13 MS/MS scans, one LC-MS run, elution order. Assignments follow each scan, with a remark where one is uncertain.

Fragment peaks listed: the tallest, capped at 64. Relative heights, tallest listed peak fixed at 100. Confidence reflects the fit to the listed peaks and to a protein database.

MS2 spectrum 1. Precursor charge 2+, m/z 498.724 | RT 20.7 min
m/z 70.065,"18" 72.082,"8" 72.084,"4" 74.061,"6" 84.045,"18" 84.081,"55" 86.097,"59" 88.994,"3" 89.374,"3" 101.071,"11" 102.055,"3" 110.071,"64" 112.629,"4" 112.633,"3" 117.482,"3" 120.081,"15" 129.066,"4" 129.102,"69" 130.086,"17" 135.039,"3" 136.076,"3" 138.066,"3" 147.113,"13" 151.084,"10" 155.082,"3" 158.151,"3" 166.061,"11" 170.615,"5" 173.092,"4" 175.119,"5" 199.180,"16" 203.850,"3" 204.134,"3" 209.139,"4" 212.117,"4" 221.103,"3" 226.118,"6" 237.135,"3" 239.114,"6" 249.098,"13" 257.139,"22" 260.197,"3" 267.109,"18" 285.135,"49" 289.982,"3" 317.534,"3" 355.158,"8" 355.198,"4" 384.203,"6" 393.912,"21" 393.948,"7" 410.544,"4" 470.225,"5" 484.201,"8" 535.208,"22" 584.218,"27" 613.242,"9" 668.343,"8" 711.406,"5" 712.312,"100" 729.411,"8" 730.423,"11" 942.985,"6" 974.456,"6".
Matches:
1. FHVEEEGK + a sodium ion in place of a proton (+21.982 Da) (site open), probability 90%
Measured neutral mass: 995.433 Da
What each peak is: y6 712.312 | y1-H2O 129.102 | imm. H 110.071 | imm. K-NH3 84.081 | b2 285.135 | a2 257.139 | imm. E-H2O 84.045 | y1-NH3 130.086 | imm. F 120.081 | y1 147.113 | y5 613.242 | y4 484.201 | imm. V 72.082 | y3 355.158 | b3 384.203 | imm. E 102.055 | y2 204.134

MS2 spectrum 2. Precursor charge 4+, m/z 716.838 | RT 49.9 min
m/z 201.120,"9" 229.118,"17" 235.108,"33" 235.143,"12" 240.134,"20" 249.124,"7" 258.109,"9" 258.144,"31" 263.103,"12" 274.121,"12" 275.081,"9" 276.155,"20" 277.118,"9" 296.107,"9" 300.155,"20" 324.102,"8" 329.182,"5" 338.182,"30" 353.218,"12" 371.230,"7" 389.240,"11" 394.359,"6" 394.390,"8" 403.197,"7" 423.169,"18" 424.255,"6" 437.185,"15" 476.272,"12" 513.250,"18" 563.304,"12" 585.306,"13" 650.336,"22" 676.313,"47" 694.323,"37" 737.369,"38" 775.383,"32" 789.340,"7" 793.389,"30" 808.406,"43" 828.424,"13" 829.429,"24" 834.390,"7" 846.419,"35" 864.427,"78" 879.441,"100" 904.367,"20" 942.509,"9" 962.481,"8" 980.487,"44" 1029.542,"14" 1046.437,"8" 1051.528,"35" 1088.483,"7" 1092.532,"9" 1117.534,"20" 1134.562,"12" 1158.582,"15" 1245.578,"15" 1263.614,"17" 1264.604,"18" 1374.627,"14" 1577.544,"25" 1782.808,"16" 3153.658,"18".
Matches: no peptide assigned
Measured neutral mass: 2863.323 Da

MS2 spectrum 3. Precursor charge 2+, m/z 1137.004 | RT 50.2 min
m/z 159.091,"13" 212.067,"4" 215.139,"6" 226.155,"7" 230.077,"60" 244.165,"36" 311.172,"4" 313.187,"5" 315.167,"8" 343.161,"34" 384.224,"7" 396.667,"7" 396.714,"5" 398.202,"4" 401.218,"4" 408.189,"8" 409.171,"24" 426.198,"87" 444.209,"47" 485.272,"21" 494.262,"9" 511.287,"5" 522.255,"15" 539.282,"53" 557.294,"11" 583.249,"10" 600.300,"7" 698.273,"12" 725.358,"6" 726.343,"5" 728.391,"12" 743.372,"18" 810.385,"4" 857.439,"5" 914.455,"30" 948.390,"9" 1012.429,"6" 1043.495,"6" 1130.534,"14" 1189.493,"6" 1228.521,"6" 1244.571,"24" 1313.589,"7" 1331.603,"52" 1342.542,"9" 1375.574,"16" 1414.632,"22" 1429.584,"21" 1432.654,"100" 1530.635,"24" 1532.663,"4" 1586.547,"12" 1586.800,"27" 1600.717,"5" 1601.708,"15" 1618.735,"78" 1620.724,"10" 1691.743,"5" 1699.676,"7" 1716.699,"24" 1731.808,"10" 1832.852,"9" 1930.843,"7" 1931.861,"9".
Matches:
1. DNLTLWTSNSEGEKDTAS(ph)PK, probability 99%
Theoretical neutral mass: 2271.9897 Da; Species: Schistosoma mansoni; Measured neutral mass: 2271.993 Da
What each peak is: y14-H3PO4 1432.654 | b4-H2O 426.198 | y15-H3PO4 1618.735 | b2 230.077 | b5-H2O 539.282 | y13-H3PO4 1331.603 | b4 444.209 | y2 244.165 | b3 343.161 | y9-H3PO4 914.455 | y12-H3PO4 1244.571 | y14 1530.635 | y15 1716.699 | y13 1429.584 | y5-H3PO4 485.272 | b6 743.372 | y10-H3PO4++ 522.255 | y11-H3PO4 1130.534 | imm. W 159.091 | y7-H3PO4 728.391 | y6 698.273 | b5 557.294 | y16-H3PO4 1731.808 | y5 583.249 | y12 1342.542 | b18-H3PO4 1931.861 | y17-H3PO4 1832.852 | a3 315.167 | y2-H2O 226.155 | y4-H3PO4 384.224 | y6-H3PO4 600.300 | y15-NH3 1699.676 | y17 1930.843 | y10-H3PO4 1043.495 | int LT 215.139 | y9 1012.429 | b6-H2O 725.358 | y8-H3PO4 857.439 | y3-H3PO4 313.187 | b6-NH3 726.343 | int TLW 401.218 | b2-H2O 212.067

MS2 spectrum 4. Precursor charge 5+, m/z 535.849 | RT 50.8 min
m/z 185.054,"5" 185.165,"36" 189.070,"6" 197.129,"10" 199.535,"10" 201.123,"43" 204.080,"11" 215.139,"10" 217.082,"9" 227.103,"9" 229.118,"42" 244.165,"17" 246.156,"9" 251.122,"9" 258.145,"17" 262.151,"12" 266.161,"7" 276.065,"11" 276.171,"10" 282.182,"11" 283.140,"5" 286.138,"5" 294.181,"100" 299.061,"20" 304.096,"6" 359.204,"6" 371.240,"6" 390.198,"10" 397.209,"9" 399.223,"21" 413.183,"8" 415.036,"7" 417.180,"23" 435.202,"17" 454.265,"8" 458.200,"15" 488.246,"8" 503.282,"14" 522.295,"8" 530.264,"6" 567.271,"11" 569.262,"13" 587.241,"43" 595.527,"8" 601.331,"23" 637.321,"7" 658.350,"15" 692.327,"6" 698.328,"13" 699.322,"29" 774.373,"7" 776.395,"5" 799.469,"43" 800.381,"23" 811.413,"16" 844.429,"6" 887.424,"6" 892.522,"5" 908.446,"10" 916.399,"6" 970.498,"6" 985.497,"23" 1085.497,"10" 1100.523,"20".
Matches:
1. VEIGMDC(cam)AASEFHKN(deam)GKYDLDFK, probability 90%
Theoretical neutral mass: 2674.2043 Da; Measured neutral mass: 2674.209 Da
What each peak is: y2 294.181 | a2 201.123 | b2 229.118 | y6 800.381 | int IGMD 417.180 | y8 985.497 | b4 399.223 | y9 1100.523 | y2-H2O 276.171 | y4 522.295 | y5 637.321 | int GMD 304.096 | b5 530.264

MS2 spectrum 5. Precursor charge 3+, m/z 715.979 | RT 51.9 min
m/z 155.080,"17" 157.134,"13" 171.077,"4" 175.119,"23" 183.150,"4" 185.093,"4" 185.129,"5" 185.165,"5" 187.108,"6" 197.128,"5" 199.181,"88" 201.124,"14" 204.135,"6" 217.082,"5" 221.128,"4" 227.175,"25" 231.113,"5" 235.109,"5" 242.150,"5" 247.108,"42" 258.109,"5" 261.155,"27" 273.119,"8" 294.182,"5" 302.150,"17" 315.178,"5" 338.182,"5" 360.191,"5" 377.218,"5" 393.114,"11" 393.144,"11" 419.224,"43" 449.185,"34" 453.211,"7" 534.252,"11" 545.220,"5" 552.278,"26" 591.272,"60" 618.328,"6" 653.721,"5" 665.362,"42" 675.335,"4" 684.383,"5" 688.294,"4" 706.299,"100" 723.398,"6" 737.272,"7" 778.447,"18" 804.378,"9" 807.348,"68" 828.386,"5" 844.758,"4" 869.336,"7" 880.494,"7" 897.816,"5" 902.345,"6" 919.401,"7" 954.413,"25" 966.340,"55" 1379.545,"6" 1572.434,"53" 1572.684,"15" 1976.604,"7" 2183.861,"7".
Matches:
1. IIP(ox)GFMC(cam)QGGDFTN(deam)GDGTGGK, probability 65%
2. IIPGFM(ox)C(cam)QGGDFTN(deam)GDGTGGK, probability 25%
The site of the modification is ambiguous.
Species: Schistosoma mansoni; Measured neutral mass: 2144.915 Da
What each peak is (best match): y8 706.299 | a2 199.181 | y9 807.348 | y7 591.272 | y5 419.224 | int P(ox)GFM 449.185 | y3 261.155 | b2 227.175 | y10 954.413 | y6 534.252 | int GTGG 273.119 | int P(ox)GFMC(cam)Q 737.272 | y2 204.135 | y2-NH3 187.108 | int TN(deam) 217.082 | int P(ox)G 171.077 | y8-H2O 688.294

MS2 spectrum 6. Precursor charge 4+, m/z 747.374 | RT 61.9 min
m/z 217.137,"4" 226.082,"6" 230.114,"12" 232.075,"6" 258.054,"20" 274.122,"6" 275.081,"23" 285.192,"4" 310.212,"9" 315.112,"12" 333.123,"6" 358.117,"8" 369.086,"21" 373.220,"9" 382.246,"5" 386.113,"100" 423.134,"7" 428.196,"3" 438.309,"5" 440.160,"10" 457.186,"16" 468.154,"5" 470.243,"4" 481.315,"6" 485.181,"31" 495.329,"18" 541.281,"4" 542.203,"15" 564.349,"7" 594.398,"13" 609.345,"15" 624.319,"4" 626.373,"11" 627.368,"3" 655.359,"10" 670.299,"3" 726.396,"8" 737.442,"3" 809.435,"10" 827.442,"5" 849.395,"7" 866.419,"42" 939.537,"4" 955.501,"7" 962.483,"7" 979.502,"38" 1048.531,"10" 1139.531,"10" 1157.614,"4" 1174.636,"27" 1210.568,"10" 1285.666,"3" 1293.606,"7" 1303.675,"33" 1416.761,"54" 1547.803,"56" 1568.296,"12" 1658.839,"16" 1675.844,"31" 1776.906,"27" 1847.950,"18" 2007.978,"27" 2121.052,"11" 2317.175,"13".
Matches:
1. C(cam)NQ(-nh3)VGKPVIC(cam)ATQMLESMTTKPRPTR, probability 65%
2. C(cam)N(-nh3)QVGKPVIC(cam)ATQMLESMTTKPRPTR, probability 10%
The site of the modification is ambiguous.
Measured neutral mass: 2985.467 Da
What each peak is (best match): b3 386.113 | y13 1547.803 | y12 1416.761 | b8 866.419 | b9 979.502 | y11 1303.675 | b4 485.181 | y15 1776.906 | y10 1174.636 | y17 2007.978 | b2 275.081 | b3-NH3 369.086 | b2-NH3 258.054 | y16 1847.950 | a4 457.186 | y14-NH3 1658.839 | y5-NH3 609.345 | b5 542.203 | y20 2317.175 | int C(cam)AT-H2O 315.112 | int TQ 230.114 | y5 626.373 | y18 2121.052 | b10 1139.531 | b11 1210.568 | y3 373.220 | int PVI 310.212 | a3 358.117 | b8-NH3 849.395 | b12-H2O 1293.606 | b9-NH3 962.483 | int NQ(-nh3) 226.082 | int C(cam)A 232.075 | int IC(cam) 274.122 | int C(cam)AT 333.123 | int KPVI 438.309 | b4-NH3 468.154 | int VGKP 382.246 | int VGK 285.192 | y8-NH3 939.537 | y10-NH3 1157.614 | int PVIC(cam) 470.243 | int PVIC(cam)A 541.281 | y6-NH3 737.442 | y11-H2O 1285.666 | b6 670.299

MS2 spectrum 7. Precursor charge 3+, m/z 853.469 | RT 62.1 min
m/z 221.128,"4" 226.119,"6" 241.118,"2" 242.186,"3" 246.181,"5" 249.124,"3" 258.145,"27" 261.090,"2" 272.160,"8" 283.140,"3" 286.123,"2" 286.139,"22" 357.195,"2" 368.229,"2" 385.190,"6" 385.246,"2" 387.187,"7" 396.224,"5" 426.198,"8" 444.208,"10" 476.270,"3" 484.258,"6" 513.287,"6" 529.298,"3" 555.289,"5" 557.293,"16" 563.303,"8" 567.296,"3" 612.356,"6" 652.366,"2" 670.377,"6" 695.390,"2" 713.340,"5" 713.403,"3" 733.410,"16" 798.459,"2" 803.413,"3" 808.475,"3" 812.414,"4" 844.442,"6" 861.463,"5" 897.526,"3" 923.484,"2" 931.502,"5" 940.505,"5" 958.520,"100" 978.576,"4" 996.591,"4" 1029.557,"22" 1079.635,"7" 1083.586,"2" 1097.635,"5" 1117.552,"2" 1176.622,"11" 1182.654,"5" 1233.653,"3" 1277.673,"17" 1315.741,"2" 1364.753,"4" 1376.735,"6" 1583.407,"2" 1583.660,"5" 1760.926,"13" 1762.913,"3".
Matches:
1. (cam)-VETGIIKPGMVVTFAPQGLSTEVK, probability 75%
Measured neutral mass: 2557.385 Da
What each peak is: y9 958.520 | a2 258.145 | b2 286.139 | y10 1029.557 | y12 1277.673 | b5 557.293 | y7 733.410 | y17 1760.926 | y11 1176.622 | b4 444.208 | int TGI 272.160 | b4-H2O 426.198 | y5 563.303 | b3 387.187 | b6 670.377 | int PGMV 385.190 | y13 1376.735 | y8-NH3 844.442 | int PQ 226.119 | int PGMVV 484.258 | int PQGL 396.224 | y2 246.181 | b11 1182.654 | y9-H2O 940.505 | y8 861.463 | b13-H2O 1364.753 | int TF-CO 221.128 | int PQG 283.140 | a5 529.298 | y4 476.270 | int TF 249.124 | int IK 242.186 | int PGM 286.123 | int TGII 385.246 | b6-H2O 652.366 | b10 1083.586

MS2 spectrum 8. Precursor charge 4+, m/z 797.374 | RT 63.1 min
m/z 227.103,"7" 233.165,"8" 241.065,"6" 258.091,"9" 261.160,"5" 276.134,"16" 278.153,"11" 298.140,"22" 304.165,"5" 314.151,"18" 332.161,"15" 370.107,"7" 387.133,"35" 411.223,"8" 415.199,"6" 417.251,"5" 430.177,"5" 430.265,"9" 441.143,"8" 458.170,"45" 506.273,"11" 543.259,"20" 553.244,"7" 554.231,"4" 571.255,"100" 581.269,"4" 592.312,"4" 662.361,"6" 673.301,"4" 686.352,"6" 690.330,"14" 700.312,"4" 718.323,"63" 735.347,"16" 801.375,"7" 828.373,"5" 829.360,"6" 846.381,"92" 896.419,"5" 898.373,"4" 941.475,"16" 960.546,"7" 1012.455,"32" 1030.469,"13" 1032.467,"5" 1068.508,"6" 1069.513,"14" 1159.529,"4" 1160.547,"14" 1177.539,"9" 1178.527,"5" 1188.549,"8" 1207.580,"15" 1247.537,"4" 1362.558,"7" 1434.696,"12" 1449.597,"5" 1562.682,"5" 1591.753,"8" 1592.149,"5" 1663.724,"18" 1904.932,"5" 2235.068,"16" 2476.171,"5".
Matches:
1. C(cam)PEALFQPSFLGMEAS(fo)GIHETTYNSIMK, probability 30%
2. C(cam)PEALFQPSFLGMEASGIHETTYNS(fo)IMK, probability 5%
The site of the modification is ambiguous.
Measured neutral mass: 3185.467 Da
What each peak is (best match): b5 571.255 | b7 846.381 | b6 718.323 | b4 458.170 | b3 387.133 | b9-H2O 1012.455 | int PEA 298.140 | a5 543.259 | int PSF-H2O 314.151 | int FQ 276.134 | int PSF 332.161 | a6 690.330 | b9 1030.469 | y2 278.153 | b2 258.091 | b10 1177.539 | int LF-CO 233.165 | int PEAL 411.223 | b5-H2O 553.244 | int PE 227.103 | b7-NH3 829.360 | y9-H2O 1068.508 | int PEALFQ 686.352 | b7-H2O 828.373 | int LF 261.160 | a4 430.177 | b10-H2O 1159.529 | b6-H2O 700.312 | y5 592.312

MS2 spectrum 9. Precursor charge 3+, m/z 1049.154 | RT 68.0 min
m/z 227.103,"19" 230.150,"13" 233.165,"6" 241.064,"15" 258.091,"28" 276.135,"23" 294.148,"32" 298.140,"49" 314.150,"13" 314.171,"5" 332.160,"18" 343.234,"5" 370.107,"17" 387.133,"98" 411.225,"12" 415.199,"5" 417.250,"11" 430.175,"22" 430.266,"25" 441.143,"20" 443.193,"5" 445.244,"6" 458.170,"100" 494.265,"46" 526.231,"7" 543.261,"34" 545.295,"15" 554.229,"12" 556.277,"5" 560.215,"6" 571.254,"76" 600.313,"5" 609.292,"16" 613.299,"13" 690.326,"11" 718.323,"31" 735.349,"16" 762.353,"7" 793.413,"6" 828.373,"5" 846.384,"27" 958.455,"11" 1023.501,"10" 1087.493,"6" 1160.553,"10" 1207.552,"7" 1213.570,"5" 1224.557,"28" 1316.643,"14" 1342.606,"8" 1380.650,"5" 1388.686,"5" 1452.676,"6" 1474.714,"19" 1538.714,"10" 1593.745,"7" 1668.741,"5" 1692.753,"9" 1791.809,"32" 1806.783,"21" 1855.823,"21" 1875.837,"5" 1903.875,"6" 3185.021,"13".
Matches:
1. C(cam)PEALFQPSFLGMESAGVHETTFN(deam)SIM(ox)K, probability 99%
Theoretical neutral mass: 3144.4242 Da; Species: Schistosoma mansoni; Measured neutral mass: 3144.440 Da
What each peak is: b4 458.170 | b3 387.133 | b5 571.254 | int PEA 298.140 | y4 494.265 | a5 543.261 | y2 294.148 | b6 718.323 | b2 258.091 | y10 1224.557 | b7 846.384 | y4-CH4SO 430.266 | int FQ 276.135 | a4 430.175 | y17 1855.823 | int PE 227.103 | y14-CH4SO 1474.714 | int PSF 332.160 | y5 609.292 | y5-CH4SO 545.295 | y12-CH4SO 1316.643 | int PSF-H2O 314.150 | y2-CH4SO 230.150 | int PEAL 411.225 | a6 690.326 | y8 958.455 | y14 1538.714 | y9-CH4SO 1023.501 | y10-CH4SO 1160.553 | b18-H2O 1903.875 | int PSFL 445.244 | y9 1087.493 | y7-CH4SO 793.413 | y3-CH4SO 343.234 | b7-H2O 828.373 | int EAL 314.171 | y12 1380.650

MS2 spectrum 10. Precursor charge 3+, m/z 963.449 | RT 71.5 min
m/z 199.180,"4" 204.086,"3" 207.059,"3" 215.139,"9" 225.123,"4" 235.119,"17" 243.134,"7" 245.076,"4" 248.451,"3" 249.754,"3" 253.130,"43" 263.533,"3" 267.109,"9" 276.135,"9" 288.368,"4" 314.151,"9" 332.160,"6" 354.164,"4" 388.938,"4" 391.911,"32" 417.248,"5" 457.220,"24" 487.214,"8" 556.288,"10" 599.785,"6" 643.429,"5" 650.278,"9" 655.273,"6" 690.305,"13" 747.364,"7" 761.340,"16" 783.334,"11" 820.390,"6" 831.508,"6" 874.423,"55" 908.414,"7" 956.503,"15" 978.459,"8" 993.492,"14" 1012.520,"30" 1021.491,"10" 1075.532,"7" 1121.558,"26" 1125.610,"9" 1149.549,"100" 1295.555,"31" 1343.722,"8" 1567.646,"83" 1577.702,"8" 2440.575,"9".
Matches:
1. FRC(cam)PEALFQPSFLGMEASGIHETTY, probability 90%
Theoretical neutral mass: 2887.3309 Da; Measured neutral mass: 2887.325 Da; Peptide ends: one end was not made by the enzyme
What each peak is: b9 1149.549 | b7 874.423 | y12 1295.555 | a9 1121.558 | b6 761.340 | a8 993.492 | b5 690.305 | b8 1021.491 | int PSF-H2O 314.151 | y5 650.278 | y9 978.459 | int PSF 332.160 | y7 820.390

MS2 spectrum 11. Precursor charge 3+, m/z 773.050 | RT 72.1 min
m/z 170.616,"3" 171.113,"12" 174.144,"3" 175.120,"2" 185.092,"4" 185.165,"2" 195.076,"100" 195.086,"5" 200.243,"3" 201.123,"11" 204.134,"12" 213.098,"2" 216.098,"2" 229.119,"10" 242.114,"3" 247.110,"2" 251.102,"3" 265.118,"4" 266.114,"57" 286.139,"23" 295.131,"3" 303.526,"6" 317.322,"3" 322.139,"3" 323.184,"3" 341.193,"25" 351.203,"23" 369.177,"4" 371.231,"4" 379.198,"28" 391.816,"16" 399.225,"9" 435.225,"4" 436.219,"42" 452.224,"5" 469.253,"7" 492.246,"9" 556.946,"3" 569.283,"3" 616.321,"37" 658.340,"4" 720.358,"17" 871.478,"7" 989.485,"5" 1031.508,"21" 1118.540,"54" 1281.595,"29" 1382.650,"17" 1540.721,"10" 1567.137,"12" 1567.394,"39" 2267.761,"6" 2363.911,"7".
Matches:
1. PN(-nh3)AIGIDLGTTYSC(cam)VGVFQHGK, probability 75%
Measured neutral mass: 2316.128 Da
What each peak is: b2 195.076 | b3 266.114 | y10 1118.540 | b5 436.219 | y5 616.321 | y11 1281.595 | b4 379.198 | y3 341.193 | int GID 286.139 | a4 351.203 | y9 1031.508 | y12 1382.650 | y2 204.134 | int IG 171.113 | int ID-CO 201.123 | y14 1540.721 | int ID 229.119 | int IGID 399.225 | y4 469.253 | y8 871.478 | int HG 195.086 | y4-NH3 452.224 | int TY 265.118 | y3-H2O 323.184 | int YS 251.102 | int TY-H2O 247.110

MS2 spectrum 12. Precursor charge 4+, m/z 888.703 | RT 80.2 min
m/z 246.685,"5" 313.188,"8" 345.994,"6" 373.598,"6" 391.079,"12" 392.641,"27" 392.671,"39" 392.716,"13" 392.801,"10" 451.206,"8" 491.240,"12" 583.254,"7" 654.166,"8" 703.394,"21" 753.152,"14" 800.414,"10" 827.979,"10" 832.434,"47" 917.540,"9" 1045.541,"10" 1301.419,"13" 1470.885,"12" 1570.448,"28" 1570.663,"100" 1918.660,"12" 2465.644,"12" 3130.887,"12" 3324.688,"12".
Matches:
1. QLAQIDGTLNTIDSHIEALENAGTNVEVLNAMR at M+1, probability 55%
Measured neutral mass: 3550.783 Da (M+1 peak)
What each peak is: y7 832.434 | y6 703.394 | y4 491.240 | y9 1045.541 | b3 313.188

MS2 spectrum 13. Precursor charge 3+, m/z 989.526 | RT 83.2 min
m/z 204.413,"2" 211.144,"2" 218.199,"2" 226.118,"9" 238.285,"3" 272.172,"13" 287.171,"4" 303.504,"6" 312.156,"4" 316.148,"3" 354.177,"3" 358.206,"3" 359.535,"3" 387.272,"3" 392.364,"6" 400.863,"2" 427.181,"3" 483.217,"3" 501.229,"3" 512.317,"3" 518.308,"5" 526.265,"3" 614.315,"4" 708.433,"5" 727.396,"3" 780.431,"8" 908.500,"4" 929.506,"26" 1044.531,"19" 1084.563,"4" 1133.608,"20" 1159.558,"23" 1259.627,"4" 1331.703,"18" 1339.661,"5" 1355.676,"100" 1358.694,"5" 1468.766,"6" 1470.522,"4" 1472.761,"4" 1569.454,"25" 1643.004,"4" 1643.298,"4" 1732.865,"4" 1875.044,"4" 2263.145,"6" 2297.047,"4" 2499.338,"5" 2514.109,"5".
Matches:
1. GSGIADILAQTGVSVELPVDDGNEEIVLR, probability 90%
Theoretical neutral mass: 2965.5244 Da; Species: Schistosoma mansoni; Measured neutral mass: 2965.556 Da
What each peak is: y12 1355.676 | y8 929.506 | y10 1159.558 | y9 1044.531 | b9-H2O 780.431 | y13 1468.766 | b7 614.315 | int PVD 312.156 | b12 1084.563 | y3 387.272 | b8 727.396 | b6 501.229 | b6-H2O 483.217 | int PVDD 427.181 | int SVE 316.148 | int LP 211.144

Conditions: The sample analysed here came from Schistosoma mansoni. Adult worms perfused from mice at 45 days, fixed in RNAlater, microdissected; sonicated, RapiGest denaturation, reduction/alkylation, trypsin digestion; nano-LC-MS/MS DDA on Q Exactive HF, Orbitrap Fusion (CID/HCD) or Q Exactive (geLC). The sample: material: esophageal fragment; time: adult, 45 days after mouse infection. The digest was prepared with trypsin.